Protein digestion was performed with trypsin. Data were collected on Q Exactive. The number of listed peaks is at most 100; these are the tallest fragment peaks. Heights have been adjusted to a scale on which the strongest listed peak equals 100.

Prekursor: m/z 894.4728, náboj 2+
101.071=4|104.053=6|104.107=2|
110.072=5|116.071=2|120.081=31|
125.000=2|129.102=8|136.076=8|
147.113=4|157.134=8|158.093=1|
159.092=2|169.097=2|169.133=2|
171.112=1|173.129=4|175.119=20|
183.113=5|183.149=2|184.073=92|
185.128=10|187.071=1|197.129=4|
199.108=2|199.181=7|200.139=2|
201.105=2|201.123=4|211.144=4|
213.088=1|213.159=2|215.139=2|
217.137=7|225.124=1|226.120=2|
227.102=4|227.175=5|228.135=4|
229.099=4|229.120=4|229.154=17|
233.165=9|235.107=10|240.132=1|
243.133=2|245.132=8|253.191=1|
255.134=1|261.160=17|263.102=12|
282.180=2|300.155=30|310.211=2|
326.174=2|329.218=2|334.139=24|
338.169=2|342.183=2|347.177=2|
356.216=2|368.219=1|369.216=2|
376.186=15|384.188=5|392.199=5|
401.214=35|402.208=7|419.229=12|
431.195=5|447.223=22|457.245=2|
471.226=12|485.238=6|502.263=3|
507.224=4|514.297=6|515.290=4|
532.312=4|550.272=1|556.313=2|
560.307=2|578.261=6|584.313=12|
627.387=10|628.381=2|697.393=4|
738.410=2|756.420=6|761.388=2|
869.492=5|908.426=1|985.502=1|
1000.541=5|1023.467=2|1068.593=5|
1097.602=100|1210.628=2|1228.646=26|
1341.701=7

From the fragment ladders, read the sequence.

From precursor m/z 894.4728 and charge 2+, the neutral mass comes to 1786.931 Da.

Start at 19.018 (water plus a proton) and follow the y series from the C-terminus:
y1 175.119: +156.101 = R
y3 401.214: +226.095 = possibly E + P
y4 514.297: +113.083 = L/I
y5 627.387: +113.090 = L/I
y6 756.420: +129.033 = E
y8 1000.541: +244.121 = possibly F + P, or L/I + M
y9 1097.602: +97.061 = P
y10 1228.646: +131.044 = M
From: last y ion; to: whole peptide (MH+); difference: 559.29 = an open gap

Stepping through the b ions from the N-terminus, beginning from a proton (1.007):
b2 185.128: +184.121 = possibly A + L/I
b3 300.155: +115.027 = D
b4 447.223: +147.068 = F
b5 560.307: +113.084 = L/I

Result: [gap 184.121]DFLMP[gap 244.121]ELL[gap 226.095]R, incomplete where a mass is shown. I and L are not distinguished.

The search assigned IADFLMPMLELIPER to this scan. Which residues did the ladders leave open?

The gap of 184.121 is IA, calculated 184.121.
The gap of 244.121 is ML, calculated 244.125.
The gap of 226.095 is PE, calculated 226.095.
Peptide mass: 1786.936 Da (calculated).

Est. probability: 0.99
Assignments:
  1097.602 y(9)
  401.214 y(3)
  120.081 imm F
  300.155 b(3)
  1228.646 y(10)
  334.139 internal-ADF
  447.223 b(4)
  175.119 y(1)
  261.160 internal-FL
  376.186 internal-DFL
  419.229 a(4)
  584.313 internal-PMLEL
  471.226 internal-PMLE
  263.102 internal-DF
  627.387 y(5)
  185.128 b(2)
  235.107 internal-DF-CO
  233.165 internal-FL-CO
  157.134 a(2)
  245.132 internal-LM
  217.137 internal-LM-CO
  199.181 internal-LI-CO
  514.297 y(4)
  104.053 imm M
  756.420 y(6)
  392.199 internal-FLM
  227.175 internal-LI
  384.188 y(3)-NH3
  1000.541 y(8)
  697.393 internal-PMLELI
  229.099 internal-MP
  211.144 internal-IP
  507.224 internal-DFLM
  227.102 internal-PE
  532.312 a(5)
  342.183 internal-LMP
  560.307 b(5)
  215.139 internal-LE-CO
  183.149 internal-IP-CO
  201.105 internal-MP-CO
  243.133 internal-LE
  356.216 internal-LEL
  738.410 y(6)-H2O
  1210.628 y(10)-H2O
  199.108 internal-PE-CO
  158.093 y(1)-NH3
  225.124 internal-LE-H2O
  187.071 internal-AD